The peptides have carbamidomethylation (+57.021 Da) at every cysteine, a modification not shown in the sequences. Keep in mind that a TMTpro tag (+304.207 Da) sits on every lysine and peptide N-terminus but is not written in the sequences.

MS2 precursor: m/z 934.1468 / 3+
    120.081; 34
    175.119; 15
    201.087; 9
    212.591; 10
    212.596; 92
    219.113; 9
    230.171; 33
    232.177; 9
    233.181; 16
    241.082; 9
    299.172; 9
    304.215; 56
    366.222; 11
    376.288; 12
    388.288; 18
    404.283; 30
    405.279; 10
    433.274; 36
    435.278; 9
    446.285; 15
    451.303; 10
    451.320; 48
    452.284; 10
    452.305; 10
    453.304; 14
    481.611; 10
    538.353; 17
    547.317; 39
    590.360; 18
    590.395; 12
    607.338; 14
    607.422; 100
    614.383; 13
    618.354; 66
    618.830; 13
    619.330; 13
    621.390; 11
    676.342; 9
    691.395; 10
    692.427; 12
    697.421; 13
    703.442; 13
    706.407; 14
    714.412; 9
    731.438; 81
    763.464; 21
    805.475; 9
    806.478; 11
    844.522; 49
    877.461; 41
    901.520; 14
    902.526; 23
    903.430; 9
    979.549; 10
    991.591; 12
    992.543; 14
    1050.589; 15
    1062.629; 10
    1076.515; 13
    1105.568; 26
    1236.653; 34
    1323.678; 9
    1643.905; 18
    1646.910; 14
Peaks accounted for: 607.422 = y2, 731.438 = b4, 618.354 = b3, 304.215 = y2²⁺, 844.522 = b5, 547.317 = b2, 433.274 = b1, 1236.653 = y9, 120.081 = immonium F, 590.360 = a3, 1050.589 = y7, 175.119 = y1, 619.330 = y9²⁺ M+1, 618.830 = y9²⁺, 703.442 = a4, 590.395 = y2-NH3, 991.591 = b6, 405.279 = a1, 979.549 = y6, 1062.629 = b7, 714.412 = b4-NH3, 201.087 = internal AE, 676.342 = y10²⁺, 299.172 = internal NAL, 219.113 = internal FA
Peptide call: QNALLFAEEEDGEAGAEDKR
Estimated confidence: high, 99%
Not ruled out: nothing close
Precursor error: +0.5 ppm
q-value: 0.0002
Protein match: Neurosecretory protein VGF (Vgf, P20156)
Neutral mass: 2799.419 Da

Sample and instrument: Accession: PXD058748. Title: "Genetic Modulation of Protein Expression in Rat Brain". In terms of species, the sample is from Rattus norvegicus. Sample details: material: whole brain. Protein cleavage by trypsin. Fragment spectra were generated by HCD and measured on Orbitrap Fusion.